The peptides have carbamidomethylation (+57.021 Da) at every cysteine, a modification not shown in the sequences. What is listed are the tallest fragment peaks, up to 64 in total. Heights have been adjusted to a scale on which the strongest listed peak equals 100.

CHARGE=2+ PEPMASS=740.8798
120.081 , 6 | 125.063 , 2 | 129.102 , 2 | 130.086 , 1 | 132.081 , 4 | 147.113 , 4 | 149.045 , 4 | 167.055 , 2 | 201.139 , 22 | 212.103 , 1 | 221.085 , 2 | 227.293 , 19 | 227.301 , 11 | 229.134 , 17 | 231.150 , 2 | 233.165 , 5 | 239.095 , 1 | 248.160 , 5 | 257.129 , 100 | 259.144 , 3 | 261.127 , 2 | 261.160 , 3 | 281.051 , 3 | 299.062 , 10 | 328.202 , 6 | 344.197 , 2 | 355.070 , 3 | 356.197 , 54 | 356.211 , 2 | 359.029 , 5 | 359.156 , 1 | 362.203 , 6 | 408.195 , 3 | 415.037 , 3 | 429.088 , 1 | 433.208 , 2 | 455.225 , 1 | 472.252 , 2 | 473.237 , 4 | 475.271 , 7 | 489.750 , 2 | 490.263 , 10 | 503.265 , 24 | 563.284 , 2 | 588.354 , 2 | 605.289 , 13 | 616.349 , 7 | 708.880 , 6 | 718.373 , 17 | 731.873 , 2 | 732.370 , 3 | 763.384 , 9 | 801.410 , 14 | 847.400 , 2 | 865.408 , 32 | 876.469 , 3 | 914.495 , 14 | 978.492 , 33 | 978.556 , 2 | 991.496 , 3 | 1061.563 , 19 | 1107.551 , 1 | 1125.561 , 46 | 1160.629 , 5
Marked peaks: nothing assigned
Leading candidate: unassigned
Neutral mass: 1479.745 Da

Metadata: Biological source: Homo sapiens. Peptides were generated by digestion with trypsin. The instrument was Orbitrap Exploris 480, and the fragmentation method was HCD.